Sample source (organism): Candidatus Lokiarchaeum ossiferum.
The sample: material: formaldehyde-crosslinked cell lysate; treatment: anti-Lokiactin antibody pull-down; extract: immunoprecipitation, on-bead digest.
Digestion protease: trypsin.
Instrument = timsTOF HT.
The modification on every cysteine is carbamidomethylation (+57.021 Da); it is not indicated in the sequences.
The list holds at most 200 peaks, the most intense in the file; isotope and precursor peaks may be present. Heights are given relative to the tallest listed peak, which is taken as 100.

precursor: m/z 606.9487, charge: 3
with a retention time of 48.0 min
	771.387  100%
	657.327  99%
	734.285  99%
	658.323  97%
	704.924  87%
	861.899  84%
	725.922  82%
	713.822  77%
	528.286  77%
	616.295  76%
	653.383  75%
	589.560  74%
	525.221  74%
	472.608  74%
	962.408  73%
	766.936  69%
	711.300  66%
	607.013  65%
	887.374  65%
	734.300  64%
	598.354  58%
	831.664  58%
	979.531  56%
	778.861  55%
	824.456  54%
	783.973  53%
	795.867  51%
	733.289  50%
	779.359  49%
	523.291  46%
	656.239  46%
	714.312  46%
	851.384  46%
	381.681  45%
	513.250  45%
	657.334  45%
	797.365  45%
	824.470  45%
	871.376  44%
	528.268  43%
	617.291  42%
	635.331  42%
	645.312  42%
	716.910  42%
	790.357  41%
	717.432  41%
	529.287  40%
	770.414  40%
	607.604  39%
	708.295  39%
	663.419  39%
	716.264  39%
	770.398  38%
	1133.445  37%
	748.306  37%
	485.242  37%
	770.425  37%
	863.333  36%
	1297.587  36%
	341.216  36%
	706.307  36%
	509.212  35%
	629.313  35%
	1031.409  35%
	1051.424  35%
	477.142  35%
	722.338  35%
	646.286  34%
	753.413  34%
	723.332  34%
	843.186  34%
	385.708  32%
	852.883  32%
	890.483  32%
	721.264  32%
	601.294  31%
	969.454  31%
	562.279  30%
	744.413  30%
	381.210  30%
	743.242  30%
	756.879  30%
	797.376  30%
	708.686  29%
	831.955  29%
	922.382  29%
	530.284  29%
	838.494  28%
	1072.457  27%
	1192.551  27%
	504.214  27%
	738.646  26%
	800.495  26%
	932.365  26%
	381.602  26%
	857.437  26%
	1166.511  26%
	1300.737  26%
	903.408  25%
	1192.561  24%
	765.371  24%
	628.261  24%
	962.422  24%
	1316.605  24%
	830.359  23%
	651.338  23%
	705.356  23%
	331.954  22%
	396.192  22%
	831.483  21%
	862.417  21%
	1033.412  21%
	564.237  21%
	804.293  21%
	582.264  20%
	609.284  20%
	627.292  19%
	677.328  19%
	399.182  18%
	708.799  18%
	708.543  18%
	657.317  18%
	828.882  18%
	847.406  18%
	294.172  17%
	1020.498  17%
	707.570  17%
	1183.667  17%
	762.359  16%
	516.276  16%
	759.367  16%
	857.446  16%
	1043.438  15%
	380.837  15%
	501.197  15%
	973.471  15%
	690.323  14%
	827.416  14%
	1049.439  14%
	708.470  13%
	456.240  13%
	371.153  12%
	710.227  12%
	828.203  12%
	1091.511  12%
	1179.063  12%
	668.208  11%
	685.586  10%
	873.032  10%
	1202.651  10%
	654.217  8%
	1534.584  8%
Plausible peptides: {"VEFHNYGDSLEFSFK": "99%"}
Elemental formula: C85H115N19O26
Precursor mass error: -1.0 ppm
Explained intensity: 20%
Backbone bonds with an ion: 10 of 14
Observed mass: 1817.824 Da
Assigned peaks:
y3	381.210
y4	528.286
y5	657.327
y6	770.414
y6++	385.708
y7	857.437
y10	1192.551
y12++	722.338
y13++	795.867
b4	513.250
b5	627.292
b6	790.357
b8	962.408
b9	1049.439
b9++	525.221
b11++	646.286
y12-NH3++	713.822
y14-H2O++	851.384
b5-H2O	609.284
b7-NH3	830.359
b9-H2O	1031.409
b12-NH3++	711.300
a6	762.359
internal FHN	399.182
y4 M+1	529.287